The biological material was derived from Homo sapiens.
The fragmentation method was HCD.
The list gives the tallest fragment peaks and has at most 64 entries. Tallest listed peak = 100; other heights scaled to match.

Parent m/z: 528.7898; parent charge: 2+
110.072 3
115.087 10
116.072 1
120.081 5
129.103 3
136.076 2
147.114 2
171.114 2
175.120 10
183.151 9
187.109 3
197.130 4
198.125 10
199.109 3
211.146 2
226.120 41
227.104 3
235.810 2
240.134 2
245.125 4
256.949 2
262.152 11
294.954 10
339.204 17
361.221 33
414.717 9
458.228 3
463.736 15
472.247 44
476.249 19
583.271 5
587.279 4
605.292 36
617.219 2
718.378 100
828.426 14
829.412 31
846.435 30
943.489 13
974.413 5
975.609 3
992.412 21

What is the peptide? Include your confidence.
IPQLEDVSR
Assignment confidence: firm, 99%
Runners-up: none

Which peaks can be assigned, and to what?
175.12: y1
262.15: y2
361.22: y3
476.25: y4
605.29: y5
718.38: y6
846.44: y7
943.49: y8
472.25: y8++
211.15: b2
339.20: b3
245.13: y2-NH3
587.28: y5-H2O
828.43: y7-H2O
829.41: y7-NH3
414.72: y7-H2O++
463.74: y8-NH3++
183.15: a2
187.11: internal-VS
198.13: internal-PQ-CO
226.12: internal-PQ
583.27: internal-PQLED

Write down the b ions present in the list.
b2 and b3.

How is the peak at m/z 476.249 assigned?
For m/z 476.249, the assignment is y4: the last 4 residues (DVSR), charge 1+.

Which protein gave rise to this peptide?
Tyrosine 3-monooxygenase (TH, P07101), residues 300 to 308.

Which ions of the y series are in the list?
y1, y2, y3, y4, y5, y6, y7 and y8.